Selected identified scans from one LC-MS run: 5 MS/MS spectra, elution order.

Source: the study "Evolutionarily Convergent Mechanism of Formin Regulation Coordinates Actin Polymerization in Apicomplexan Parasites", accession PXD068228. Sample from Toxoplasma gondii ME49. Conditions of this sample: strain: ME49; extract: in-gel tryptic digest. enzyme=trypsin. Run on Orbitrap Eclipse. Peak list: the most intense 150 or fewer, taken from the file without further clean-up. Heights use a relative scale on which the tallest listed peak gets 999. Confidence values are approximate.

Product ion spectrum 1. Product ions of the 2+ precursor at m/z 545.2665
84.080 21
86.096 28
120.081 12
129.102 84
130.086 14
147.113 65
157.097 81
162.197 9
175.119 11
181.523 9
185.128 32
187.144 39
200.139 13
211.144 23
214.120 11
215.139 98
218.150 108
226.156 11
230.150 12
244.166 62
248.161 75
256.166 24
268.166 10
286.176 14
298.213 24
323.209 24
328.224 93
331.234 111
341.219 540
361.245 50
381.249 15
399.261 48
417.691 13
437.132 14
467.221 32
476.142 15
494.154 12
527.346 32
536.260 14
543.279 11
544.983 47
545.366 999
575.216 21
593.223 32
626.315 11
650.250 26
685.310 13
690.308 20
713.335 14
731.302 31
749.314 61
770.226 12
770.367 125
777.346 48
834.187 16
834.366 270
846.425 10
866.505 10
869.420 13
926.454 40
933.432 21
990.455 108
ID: VGVGSM(ox)SDPPK (very strong)
Calculated mass: 1088.5172 Da
Measured neutral mass: 1088.518 Da
Residues the ladder does not order: S7-D8
Fragment assignments:
| m/z | ion |
|---|---|
| 147.113 | y(1) +K |
| 244.166 | y(2) +P |
| 341.219 | y(3) +P |
| 543.279 | y(5) +SD |
| 690.308 | y(6) +M(ox) |
| 777.346 | y(7) +S |
| 834.366 | y(8) +G |
| 417.691 | y(8) 2+ |
| 933.432 | y(9) +V |
| 467.221 | y(9) 2+ |
| 990.455 | y(10) +G |
| 157.097 | b(2) +VG |
| 256.166 | b(3) +V |
| 749.314 | b(8) |
| 130.086 | y(1)-NH3 |
| 226.156 | y(2)-H2O |
| 323.209 | y(3)-H2O |
| 626.315 | y(6)-CH4SO |
| 770.367 | y(8)-CH4SO |
| 926.454 | y(10)-CH4SO |
| 731.302 | b(8)-H2O |
| 129.102 | a(2) |
| 536.260 | precursor-H2O 2+ |
| 214.120 | GVG internal |
| 437.132 | SM(ox)SD internal |
| 84.080 | immonium K-NH3 |

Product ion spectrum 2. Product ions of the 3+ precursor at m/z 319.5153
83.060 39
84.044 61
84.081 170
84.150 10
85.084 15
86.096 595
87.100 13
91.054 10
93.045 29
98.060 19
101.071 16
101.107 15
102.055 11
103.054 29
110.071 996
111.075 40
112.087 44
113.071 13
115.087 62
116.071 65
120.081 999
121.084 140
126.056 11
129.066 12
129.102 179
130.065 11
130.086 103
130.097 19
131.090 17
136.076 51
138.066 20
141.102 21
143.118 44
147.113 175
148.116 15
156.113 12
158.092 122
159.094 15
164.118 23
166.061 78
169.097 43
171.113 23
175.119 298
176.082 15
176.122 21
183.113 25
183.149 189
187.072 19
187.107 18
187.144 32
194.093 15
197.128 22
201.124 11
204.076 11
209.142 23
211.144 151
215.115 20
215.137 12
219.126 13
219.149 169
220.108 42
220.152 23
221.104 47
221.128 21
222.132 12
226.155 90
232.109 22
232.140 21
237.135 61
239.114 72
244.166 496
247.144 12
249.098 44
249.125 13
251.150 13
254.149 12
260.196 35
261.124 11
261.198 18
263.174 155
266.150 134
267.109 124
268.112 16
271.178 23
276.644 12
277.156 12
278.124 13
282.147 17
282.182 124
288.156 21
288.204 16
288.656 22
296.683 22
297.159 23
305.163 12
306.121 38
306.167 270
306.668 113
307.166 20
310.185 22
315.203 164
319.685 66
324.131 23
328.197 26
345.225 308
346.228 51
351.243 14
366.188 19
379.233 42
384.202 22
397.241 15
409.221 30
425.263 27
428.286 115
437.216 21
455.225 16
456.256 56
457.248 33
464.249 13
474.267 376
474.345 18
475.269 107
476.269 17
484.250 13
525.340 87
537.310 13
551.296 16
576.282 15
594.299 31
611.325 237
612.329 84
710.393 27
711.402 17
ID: VFVHEGLR (very strong)
Calculated mass: 955.5240 Da
Measured neutral mass: 955.524 Da
Residues the ladder does not order: V1-F2
Fragment assignments:
| m/z | ion |
|---|---|
| 175.119 | y(1) +R |
| 288.204 | y(2) +L |
| 345.225 | y(3) +G |
| 474.267 | y(4) +E |
| 611.325 | y(5) +H |
| 306.167 | y(5) 2+ |
| 710.393 | y(6) +V |
| 247.144 | b(2) +VF |
| 158.092 | y(1)-NH3 |
| 271.178 | y(2)-NH3 |
| 456.256 | y(4)-H2O |
| 297.159 | y(5)-H2O 2+ |
| 594.299 | b(5)-H2O |
| 219.149 | a(2) |
| 143.118 | GL-CO internal |
| 171.113 | GL internal |
| 187.072 | EG internal |
| 209.142 | VH-CO internal |
| 237.135 | VH internal |
| 239.114 | HE-CO internal |
| 249.098 | HE-H2O internal |
| 267.109 | HE internal |
| 306.121 | HEG-H2O internal |
| 324.131 | HEG internal |
| 384.202 | FVH internal |
| 437.216 | HEGL internal |
| 84.044 | immonium E-H2O |
| 86.096 | immonium L/I |
| 102.055 | immonium E |
| 110.071 | immonium H |
| 112.087 | immonium R-NH3 |
| 120.081 | immonium F |
| 87.100 | immonium L/I isotope |
| 111.075 | immonium H isotope |
| 121.084 | immonium F isotope |
| 159.094 | y(1)-NH3 isotope |
| 176.122 | y(1) isotope |
| 220.152 | a(2) isotope |
| 268.112 | HE internal isotope |
| 306.668 | y(5) 2+ isotope |
| 346.228 | y(3) isotope |
| 475.269 | y(4) isotope |
| 476.269 | y(4) 2nd isotope |
| 612.329 | y(5) isotope |
| 711.402 | y(6) isotope |

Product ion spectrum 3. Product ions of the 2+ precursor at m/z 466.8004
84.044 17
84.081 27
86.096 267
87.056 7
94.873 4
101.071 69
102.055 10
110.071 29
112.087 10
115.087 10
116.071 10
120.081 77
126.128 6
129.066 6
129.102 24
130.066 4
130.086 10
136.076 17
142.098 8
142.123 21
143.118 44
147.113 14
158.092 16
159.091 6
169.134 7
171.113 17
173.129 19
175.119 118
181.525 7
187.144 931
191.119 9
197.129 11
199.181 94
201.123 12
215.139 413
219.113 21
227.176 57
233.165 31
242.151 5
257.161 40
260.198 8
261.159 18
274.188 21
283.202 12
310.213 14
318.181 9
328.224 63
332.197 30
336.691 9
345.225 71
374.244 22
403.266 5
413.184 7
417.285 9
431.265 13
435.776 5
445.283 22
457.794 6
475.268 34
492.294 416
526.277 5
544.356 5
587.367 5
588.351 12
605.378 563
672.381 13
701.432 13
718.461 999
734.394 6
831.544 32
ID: TLLLFAVR (very strong)
Calculated mass: 931.5855 Da
Measured neutral mass: 931.586 Da
Residues the ladder does not order: none
Fragment assignments:
| m/z | ion |
|---|---|
| 175.119 | y(1) +R |
| 274.188 | y(2) +V |
| 345.225 | y(3) +A |
| 492.294 | y(4) +F |
| 605.378 | y(5) +L |
| 718.461 | y(6) +L |
| 831.544 | y(7) +L |
| 215.139 | b(2) +TL |
| 328.224 | b(3) +L |
| 158.092 | y(1)-NH3 |
| 257.161 | y(2)-NH3 |
| 475.268 | y(4)-NH3 |
| 588.351 | y(5)-NH3 |
| 701.432 | y(6)-NH3 |
| 197.129 | b(2)-H2O |
| 310.213 | b(3)-H2O |
| 187.144 | a(2) |
| 457.794 | precursor-H2O 2+ |
| 143.118 | AV-CO internal |
| 171.113 | AV internal |
| 191.119 | FA-CO internal |
| 199.181 | LL-CO internal |
| 219.113 | FA internal |
| 227.176 | LL internal |
| 233.165 | LF-CO internal |
| 261.159 | LF internal |
| 318.181 | FAV internal |
| 332.197 | LFA internal |
| 374.244 | LLF internal |
| 431.265 | LFAV internal |
| 445.283 | LLFA internal |
| 86.096 | immonium L/I |
| 112.087 | immonium R-NH3 |
| 120.081 | immonium F |

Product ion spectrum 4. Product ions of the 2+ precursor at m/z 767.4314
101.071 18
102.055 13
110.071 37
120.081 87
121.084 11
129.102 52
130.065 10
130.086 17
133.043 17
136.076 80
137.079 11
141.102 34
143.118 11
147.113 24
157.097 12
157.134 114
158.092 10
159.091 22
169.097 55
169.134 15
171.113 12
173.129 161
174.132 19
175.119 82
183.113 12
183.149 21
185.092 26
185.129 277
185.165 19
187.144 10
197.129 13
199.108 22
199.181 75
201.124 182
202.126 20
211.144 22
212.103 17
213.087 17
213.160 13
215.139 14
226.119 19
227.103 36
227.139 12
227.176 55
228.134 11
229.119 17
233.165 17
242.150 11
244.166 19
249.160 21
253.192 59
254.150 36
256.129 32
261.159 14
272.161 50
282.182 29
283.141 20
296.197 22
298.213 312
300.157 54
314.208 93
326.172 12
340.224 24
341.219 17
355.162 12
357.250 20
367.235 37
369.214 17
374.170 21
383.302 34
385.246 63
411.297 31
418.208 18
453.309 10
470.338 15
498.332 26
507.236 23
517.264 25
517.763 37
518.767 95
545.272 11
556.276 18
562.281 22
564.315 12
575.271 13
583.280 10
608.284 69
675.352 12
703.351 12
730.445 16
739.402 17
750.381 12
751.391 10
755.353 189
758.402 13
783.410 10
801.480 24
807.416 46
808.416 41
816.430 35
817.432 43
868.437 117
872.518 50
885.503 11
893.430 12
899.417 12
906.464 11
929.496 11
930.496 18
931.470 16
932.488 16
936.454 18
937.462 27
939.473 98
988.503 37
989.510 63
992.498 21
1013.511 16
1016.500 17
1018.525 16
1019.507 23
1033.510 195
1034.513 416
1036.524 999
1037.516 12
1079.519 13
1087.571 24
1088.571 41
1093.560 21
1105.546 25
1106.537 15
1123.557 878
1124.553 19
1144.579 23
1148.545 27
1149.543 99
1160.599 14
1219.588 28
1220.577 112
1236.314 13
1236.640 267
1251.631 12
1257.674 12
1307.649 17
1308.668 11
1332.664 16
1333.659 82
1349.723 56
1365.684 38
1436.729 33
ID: ALLISPAIFTC(cam)ATR (strong)
Calculated mass: 1532.8385 Da
Measured neutral mass: 1532.848 Da
Residues the ladder does not order: A1-L2, C11-T13
Fragment assignments:
| m/z | ion |
|---|---|
| 175.119 | y(1) +R |
| 507.236 | y(4) +C(cam)AT |
| 608.284 | y(5) +T |
| 755.353 | y(6) +F |
| 868.437 | y(7) +I |
| 939.473 | y(8) +A |
| 1036.524 | y(9) +P |
| 518.767 | y(9) 2+ |
| 1123.557 | y(10) +S |
| 562.281 | y(10) 2+ |
| 1236.640 | y(11) +I |
| 1349.723 | y(12) +L |
| 185.129 | b(2) +AL |
| 298.213 | b(3) +L |
| 411.297 | b(4) +I |
| 498.332 | b(5) +S |
| 158.092 | y(1)-NH3 |
| 1018.525 | y(9)-H2O |
| 1019.507 | y(9)-NH3 |
| 1105.546 | y(10)-H2O |
| 157.134 | a(2) |
| 383.302 | a(4) |
| 470.338 | a(5) |
| 141.102 | PA-CO internal |
| 157.097 | SP-CO internal |
| 169.097 | PA internal |
| 185.092 | SP internal |
| 199.181 | LL-CO internal |
| 227.176 | LL internal |
| 233.165 | IF-CO internal |
| 256.129 | SPA internal |
| 261.159 | IF internal |
| 282.182 | PAI internal |
| 369.214 | ISPA internal |
| 120.081 | immonium F |
| 133.043 | immonium C(cam) |
| 121.084 | immonium F isotope |
| 1124.553 | y(10) isotope |
Probable second peptide in the scan: TVLADPEGWELFR, 2+, precursor 766.89. Ions: b(2) 201.124, b(3) 314.208, b(4) 385.246, y(4) 564.315, y(6) 807.416, y(7) 936.454, y(8) 1033.510, y(9) 1148.545, y(11) 1332.664

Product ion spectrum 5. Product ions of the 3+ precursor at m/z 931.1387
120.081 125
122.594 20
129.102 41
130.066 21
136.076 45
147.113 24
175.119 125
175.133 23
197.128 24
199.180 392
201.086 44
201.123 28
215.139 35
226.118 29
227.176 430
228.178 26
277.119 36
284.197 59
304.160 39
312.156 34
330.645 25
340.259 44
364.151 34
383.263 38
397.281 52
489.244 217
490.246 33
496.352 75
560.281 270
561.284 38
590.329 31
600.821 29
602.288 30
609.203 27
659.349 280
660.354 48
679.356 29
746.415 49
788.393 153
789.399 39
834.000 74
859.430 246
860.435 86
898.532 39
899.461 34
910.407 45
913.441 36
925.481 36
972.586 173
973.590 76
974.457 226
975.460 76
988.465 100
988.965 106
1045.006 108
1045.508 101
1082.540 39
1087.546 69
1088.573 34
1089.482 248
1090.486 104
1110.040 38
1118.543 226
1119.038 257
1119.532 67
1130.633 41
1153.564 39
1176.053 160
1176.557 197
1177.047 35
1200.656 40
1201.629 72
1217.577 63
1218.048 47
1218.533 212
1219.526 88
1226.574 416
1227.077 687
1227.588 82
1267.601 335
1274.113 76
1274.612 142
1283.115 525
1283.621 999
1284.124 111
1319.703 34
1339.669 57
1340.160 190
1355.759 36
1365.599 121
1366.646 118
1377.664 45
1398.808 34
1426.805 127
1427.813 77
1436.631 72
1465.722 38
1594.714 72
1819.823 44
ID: ILLTDFLRPQSAAFEDDAEVAGQER (very strong)
Calculated mass: 2790.3824 Da
Measured neutral mass: 2790.394 Da
Residues the ladder does not order: P9-Q10, S11-A12, G22-Q23
Fragment assignments:
| m/z | ion |
|---|---|
| 175.119 | y(1) +R |
| 304.160 | y(2) +E |
| 489.244 | y(4) +GQ |
| 560.281 | y(5) +A |
| 659.349 | y(6) +V |
| 788.393 | y(7) +E |
| 859.430 | y(8) +A |
| 974.457 | y(9) +D |
| 1089.482 | y(10) +D |
| 1218.533 | y(11) +E |
| 1365.599 | y(12) +F |
| 1436.631 | y(13) +A |
| 1594.714 | y(15) +SA |
| 1819.823 | y(17) +PQ |
| 910.407 | y(17) 2+ |
| 988.465 | y(18) 2+ +R |
| 1045.006 | y(19) 2+ +L |
| 1118.543 | y(20) 2+ +F |
| 1176.053 | y(21) 2+ +D |
| 1226.574 | y(22) 2+ +T |
| 1283.115 | y(23) 2+ +L |
| 1339.669 | y(24) 2+ +L |
| 227.176 | b(2) +IL |
| 340.259 | b(3) +L |
| 972.586 | b(8) |
| 1355.759 | b(12) |
| 1426.805 | b(13) +A |
| 1110.040 | y(20)-NH3 2+ |
| 1217.577 | y(22)-H2O 2+ |
| 1218.048 | y(22)-NH3 2+ |
| 1274.113 | y(23)-H2O 2+ |
| 1274.612 | y(23)-NH3 2+ |
| 199.180 | a(2) |
| 1398.808 | a(13) |
| 197.128 | LT-H2O internal |
| 201.086 | AE internal |
| 215.139 | LT internal |
| 226.118 | PQ internal |
| 277.119 | FE internal |
| 364.151 | TDF internal |
| 120.081 | immonium F |
| 228.178 | b(2) isotope |
| 490.246 | y(4) isotope |
| 561.284 | y(5) isotope |
| 660.354 | y(6) isotope |
| 789.399 | y(7) isotope |
| 860.435 | y(8) isotope |
| 973.590 | b(8) isotope |
| 975.460 | y(9) isotope |
| 988.965 | y(18) 2+ isotope |
| 1045.508 | y(19) 2+ isotope |
| 1090.486 | y(10) isotope |
| 1119.038 | y(20) 2+ isotope |
| 1119.532 | y(20) 2+ 2nd isotope |
| 1176.557 | y(21) 2+ isotope |
| 1219.526 | y(11) isotope |
| 1227.077 | y(22) 2+ isotope |
| 1227.588 | y(22) 2+ 2nd isotope |
| 1283.621 | y(23) 2+ isotope |
| 1284.124 | y(23) 2+ 2nd isotope |
| 1427.813 | b(13) isotope |